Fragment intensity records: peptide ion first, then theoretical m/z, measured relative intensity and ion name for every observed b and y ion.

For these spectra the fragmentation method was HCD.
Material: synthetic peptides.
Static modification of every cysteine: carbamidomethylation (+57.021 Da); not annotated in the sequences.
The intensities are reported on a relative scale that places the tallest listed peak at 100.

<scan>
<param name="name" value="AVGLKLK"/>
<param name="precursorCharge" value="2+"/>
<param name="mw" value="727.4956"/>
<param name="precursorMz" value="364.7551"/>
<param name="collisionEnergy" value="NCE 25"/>
<mz>147.113 171.113 228.134 260.197 279.702 329.237 388.292 501.376 558.397 582.397 657.466</mz>
<relInt>9 23 2 5 5 14 5 5 100 2 6</relInt>
<ann>"y1" "b2" "b3" "y2" "y5++" "y6++" "y3" "y4" "y5" "b6" "y6"</ann>
</scan>

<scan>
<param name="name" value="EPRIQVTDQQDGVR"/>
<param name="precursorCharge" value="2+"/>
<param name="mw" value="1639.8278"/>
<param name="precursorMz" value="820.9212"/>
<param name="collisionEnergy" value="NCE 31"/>
<mz>175.119 331.209 702.353 707.873 756.400 918.428 939.489 1017.496 1145.555 1258.639 1310.634</mz>
<relInt>3 15 10 2 100 2 6 1 1 2 6</relInt>
<ann>"y1" "y3" "y6" "y12++" "y13++" "y8" "b8" "y9" "y10" "y11" "b11"</ann>
</scan>

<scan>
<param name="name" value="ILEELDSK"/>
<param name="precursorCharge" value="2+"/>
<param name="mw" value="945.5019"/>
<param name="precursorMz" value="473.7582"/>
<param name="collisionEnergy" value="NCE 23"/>
<mz>227.175 234.145 349.172 356.218 417.216 462.256 485.261 591.298 713.372 720.341 833.425</mz>
<relInt>39 9 3 3 5 3 2 11 3 100 31</relInt>
<ann>"b2" "y2" "y3" "b3" "y7++" "y4" "b4" "y5" "b6" "y6" "y7"</ann>
</scan>